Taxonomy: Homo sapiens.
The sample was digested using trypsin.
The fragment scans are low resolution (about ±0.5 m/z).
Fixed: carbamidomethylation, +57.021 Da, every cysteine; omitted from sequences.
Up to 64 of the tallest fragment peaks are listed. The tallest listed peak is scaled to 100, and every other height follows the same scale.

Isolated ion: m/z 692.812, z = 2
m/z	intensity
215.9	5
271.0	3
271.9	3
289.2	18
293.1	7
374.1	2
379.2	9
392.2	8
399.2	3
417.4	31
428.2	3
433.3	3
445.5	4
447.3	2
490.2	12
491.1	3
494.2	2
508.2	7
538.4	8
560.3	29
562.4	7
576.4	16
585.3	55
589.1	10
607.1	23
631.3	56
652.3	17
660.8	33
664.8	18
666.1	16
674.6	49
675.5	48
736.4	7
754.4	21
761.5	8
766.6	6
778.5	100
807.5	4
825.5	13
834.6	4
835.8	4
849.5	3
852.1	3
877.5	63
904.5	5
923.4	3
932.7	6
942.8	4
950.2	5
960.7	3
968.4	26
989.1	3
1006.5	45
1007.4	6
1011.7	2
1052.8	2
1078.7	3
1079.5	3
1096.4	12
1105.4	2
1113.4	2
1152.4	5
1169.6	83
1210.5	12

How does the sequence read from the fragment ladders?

Precursor m/z 692.812, charge 2+, neutral mass 1383.609 Da.

From the C-terminus, the y series, with water plus one proton (19.018) as its origin:
y2 289.2: +270.2 = a gap that may be N + R (this step gives no order)
y3 417.4: +128.2 = K/Q
y ion 560.3: +142.9 = an open gap
y ion 631.3: +71.0 = A
y ion 778.5: +147.2 = a gap consistent with F, or M(+15.99)
y ion 877.5: +99.0 = V
y ion 1006.5: +129.0 = E
y ion 1169.6: +163.1 = Y
Mass difference, last y ion to MH+: 215.0 = a gap that may be K/Q + S, or N + T (this step gives no order)

Take a proton (1.007) as the start and read the b series from the N-terminus:
b ion 379.2: +378.2 = an open gap
b ion 508.2: +129.0 = E
b ion 754.4: +246.2 = a gap that may be D + M, or F + V, or M(+15.99) + V (this step gives no order)
b ion 825.5: +71.1 = A
b ion 968.4: +142.9 = an open gap
b ion 1096.4: +128.0 = K/Q
b ion 1210.5: +114.1 = N
Remainder from the last b ion to MH+ minus water: 156.1 = R

So far the sequence reads <215.0>YEV<147.2>A<142.9>(K/Q)NR, with masses in place of the unread parts.

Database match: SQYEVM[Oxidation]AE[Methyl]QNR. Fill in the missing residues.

SQ accounts for the 215.0 gap (calc. 215.091).
M[Oxidation] accounts for the 147.2 gap (calc. 147.035).
E[Methyl] accounts for the 142.9 gap (calc. 143.058).
Calculated mass 1383.609 Da; observed 1383.609 Da.

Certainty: 90%
Identified fragments:
m/z 289.2: y2
m/z 379.2: b3
m/z 399.2: y3-H2O
m/z 417.4: y3
m/z 490.2: b4-H2O
m/z 491.1: b4-H2O isotope
m/z 508.2: b4
m/z 560.3: y4
m/z 576.4: y9-H2O++
m/z 585.3: y9++
m/z 631.3: y5
m/z 736.4: b6-H2O
m/z 754.4: b6
m/z 778.5: y6
m/z 825.5: b7
m/z 877.5: y7
m/z 968.4: b8
m/z 1006.5: y8
m/z 1007.4: y8 isotope
m/z 1096.4: b9
m/z 1169.6: y9
m/z 1210.5: b10